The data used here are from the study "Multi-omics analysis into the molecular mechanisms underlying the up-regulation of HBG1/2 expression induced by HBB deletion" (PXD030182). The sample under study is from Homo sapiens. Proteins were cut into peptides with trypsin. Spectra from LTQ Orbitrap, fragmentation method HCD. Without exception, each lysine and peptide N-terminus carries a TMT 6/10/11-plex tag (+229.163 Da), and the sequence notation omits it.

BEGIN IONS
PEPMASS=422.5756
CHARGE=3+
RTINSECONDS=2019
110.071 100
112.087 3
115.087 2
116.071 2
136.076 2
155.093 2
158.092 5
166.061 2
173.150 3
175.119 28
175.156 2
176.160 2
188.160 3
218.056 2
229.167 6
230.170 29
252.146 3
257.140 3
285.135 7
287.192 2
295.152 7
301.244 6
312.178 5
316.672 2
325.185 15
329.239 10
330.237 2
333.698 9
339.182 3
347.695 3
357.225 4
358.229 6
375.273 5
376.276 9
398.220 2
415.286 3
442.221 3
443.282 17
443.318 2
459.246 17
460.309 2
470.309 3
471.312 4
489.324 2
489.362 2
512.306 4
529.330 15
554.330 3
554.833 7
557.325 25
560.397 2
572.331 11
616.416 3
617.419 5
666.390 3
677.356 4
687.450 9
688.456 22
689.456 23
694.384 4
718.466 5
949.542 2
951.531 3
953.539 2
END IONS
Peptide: VNNHLFHR
Estimated confidence: near certain, 99%
Precursor error: +4.6 ppm | Cleavages seen: 7 of 7 | Source protein: Phosphatidylinositol 5-phosphate 4-kinase type-2 gamma (PIP4K2C, Q8TBX8) | Taxon: Homo sapiens | Measured neutral mass: 1264.705 Da
Peak identities: immonium H = 110.071, immonium R-NH3 = 112.087, y1-NH3 = 158.092, y1 = 175.119, whole tag = 230.170, internal FH-CO = 257.140, internal FH = 285.135, y2-NH3 = 295.152, a1 = 301.244, y2 = 312.178, b1 = 329.239, b4-NH3^2 = 339.182, b4^2 = 347.695, internal HLF = 398.220, a2 = 415.286, y3-NH3 = 442.221, b2 = 443.282, y3 = 459.246, a3 = 529.330, b3 = 557.325, y4 = 572.331, a4 = 666.390, b4-NH3 = 677.356, b4 = 694.384